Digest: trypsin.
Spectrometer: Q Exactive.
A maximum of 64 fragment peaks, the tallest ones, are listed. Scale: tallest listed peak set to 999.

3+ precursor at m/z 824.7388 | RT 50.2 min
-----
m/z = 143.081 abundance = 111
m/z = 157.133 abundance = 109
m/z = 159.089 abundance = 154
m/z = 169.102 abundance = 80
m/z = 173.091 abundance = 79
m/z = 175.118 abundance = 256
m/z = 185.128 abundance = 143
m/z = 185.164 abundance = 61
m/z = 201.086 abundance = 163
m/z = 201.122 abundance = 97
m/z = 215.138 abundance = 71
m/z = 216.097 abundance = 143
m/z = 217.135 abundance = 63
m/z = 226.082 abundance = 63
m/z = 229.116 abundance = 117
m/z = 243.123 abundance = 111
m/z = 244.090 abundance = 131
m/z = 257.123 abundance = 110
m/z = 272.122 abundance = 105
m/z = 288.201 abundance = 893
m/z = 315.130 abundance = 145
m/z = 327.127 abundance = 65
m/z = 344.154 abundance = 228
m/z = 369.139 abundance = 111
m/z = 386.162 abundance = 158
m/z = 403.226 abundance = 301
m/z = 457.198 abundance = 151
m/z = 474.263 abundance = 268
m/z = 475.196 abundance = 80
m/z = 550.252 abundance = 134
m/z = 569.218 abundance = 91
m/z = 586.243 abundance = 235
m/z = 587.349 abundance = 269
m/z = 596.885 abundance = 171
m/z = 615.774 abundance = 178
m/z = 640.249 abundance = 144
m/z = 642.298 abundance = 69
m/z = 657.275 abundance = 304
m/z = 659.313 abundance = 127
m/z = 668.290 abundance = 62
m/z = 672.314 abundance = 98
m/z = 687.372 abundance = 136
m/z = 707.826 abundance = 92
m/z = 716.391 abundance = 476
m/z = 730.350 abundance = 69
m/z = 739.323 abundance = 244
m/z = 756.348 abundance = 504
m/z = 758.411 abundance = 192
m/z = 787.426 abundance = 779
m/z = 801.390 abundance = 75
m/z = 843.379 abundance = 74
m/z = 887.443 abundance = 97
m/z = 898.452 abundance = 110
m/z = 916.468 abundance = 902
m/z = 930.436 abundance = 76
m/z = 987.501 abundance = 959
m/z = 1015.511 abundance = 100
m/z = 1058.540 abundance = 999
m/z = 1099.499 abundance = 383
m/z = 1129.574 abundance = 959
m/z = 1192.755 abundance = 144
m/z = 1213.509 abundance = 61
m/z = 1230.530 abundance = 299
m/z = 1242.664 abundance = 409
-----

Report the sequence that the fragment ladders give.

The precursor at m/z 824.7388, charge 3+, has a neutral mass of 2471.195 Da.

Reading the y ions from the C-terminus, with water plus a proton (19.018) as the start:
y1 175.118: +156.100 = R
y2 288.201: +113.083 = L/I
y3 403.226: +115.025 = D
y4 474.263: +71.037 = A
y5 587.349: +113.086 = L/I
y6 716.391: +129.042 = E
y7 787.426: +71.035 = A
y8 916.468: +129.042 = E
y9 987.501: +71.033 = A
y10 1058.540: +71.039 = A
y11 1129.574: +71.034 = A
y12 1242.664: +113.090 = L/I
From the final y ion to the whole peptide (MH+): 1229.54 = unidentified residues

In the b series, reading runs from the N-terminus and begins at a proton (1.007):
b2 143.081: +142.074 = a gap consistent with A + A
b3 257.123: +114.042 = N
b4 386.162: +129.039 = E
b5 457.198: +71.036 = A
b6 586.243: +129.045 = E
b7 657.275: +71.032 = A
b8 756.348: +99.073 = V
b9 843.379: +87.031 = S
b11 1099.499: +256.120 = a gap consistent with Q + Q
b12 1230.530: +131.031 = M

So far the sequence reads [142.074]NEAEAVS[256.120]MLAAAEAELADLR, with masses in place of the unread parts. Any L could be I.

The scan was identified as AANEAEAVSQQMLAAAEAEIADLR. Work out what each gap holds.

142.074 Da is AA, whose residues add up to 142.074.
256.120 Da is QQ, whose residues add up to 256.117.
Peptide mass: 2471.196 Da (calculated).

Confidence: very strong
Annotated peaks: {"y1": 175.118, "y2": 288.201, "y3": 403.226, "y4": 474.263, "y5": 587.349, "y6": 716.391, "y7": 787.426, "y8": 916.468, "y9": 987.501, "y10": 1058.540, "y11": 1129.574, "y12": 1242.664, "b2": 143.081, "b3": 257.123, "b4": 386.162, "b5": 457.198, "b6": 586.243, "b7": 657.275, "b8": 756.348, "b9": 843.379, "b11": 1099.499, "b12": 1230.530, "y8-H2O": 898.452, "b4-NH3": 369.139, "b6-NH3": 569.218, "b7-NH3": 640.249, "b8-NH3": 739.323, "b12-NH3": 1213.509, "internal LA-CO": 157.133, "internal EA-CO": 173.091, "internal LA": 185.128, "internal EA": 201.086, "internal DL-CO": 201.122, "internal SQ": 216.097, "internal NE-H2O": 226.082, "internal DL": 229.116, "internal NE": 244.090, "internal AEA": 272.122, "internal ANE": 315.130, "internal SQQ": 344.154, "internal SQQM": 475.196}